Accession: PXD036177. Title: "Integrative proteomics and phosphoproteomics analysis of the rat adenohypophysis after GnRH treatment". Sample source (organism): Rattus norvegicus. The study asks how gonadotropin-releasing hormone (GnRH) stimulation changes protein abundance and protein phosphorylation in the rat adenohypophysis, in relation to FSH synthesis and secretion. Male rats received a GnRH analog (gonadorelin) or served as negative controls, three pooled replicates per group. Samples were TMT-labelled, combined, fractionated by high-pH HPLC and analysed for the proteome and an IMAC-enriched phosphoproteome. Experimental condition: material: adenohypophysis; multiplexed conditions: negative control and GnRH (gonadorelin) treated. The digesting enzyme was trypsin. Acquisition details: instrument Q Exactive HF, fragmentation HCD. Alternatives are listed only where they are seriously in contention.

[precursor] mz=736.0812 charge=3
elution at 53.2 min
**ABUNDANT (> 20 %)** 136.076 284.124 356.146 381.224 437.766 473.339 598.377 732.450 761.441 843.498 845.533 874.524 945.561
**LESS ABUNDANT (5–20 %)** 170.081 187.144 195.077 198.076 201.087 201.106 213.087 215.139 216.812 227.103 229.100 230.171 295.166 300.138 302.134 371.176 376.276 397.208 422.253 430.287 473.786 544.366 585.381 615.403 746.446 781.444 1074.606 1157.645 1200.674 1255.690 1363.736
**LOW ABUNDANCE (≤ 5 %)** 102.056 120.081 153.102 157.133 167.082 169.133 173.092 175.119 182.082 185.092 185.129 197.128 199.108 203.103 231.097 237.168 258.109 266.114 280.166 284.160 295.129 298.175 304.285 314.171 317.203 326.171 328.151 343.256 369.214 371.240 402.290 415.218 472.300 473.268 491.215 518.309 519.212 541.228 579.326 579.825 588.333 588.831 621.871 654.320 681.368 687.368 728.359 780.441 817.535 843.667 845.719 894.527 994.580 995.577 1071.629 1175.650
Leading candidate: (tmt)-LELFLPEEYPMAAPK(tmt) (0.99)
Molecular formula: C99[13C]8H166N18[15N]2O27S; Calculated mass: 2205.2161 Da; Backbone bonds with an ion: 13 of 14; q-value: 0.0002
Peak annotations: 376.276 y1, 237.168 y2 2+, 544.366 y3, 615.403 y4, 746.446 y5, 843.498 y6, 422.253 y6 2+, 343.256 b1, 472.300 b2, 585.381 b3, 732.450 b4, 845.533 b5, 1071.629 b7, 1200.674 b8, 1363.736 b9, 598.377 y4-NH3, 817.535 a5, 300.138 int(PMA), 356.146 int(PEE), 371.176 int(PMAA), 519.212 int(PEEY), 102.056 E immonium, 120.081 F immonium, 136.076 Y immonium, 230.171 tag ion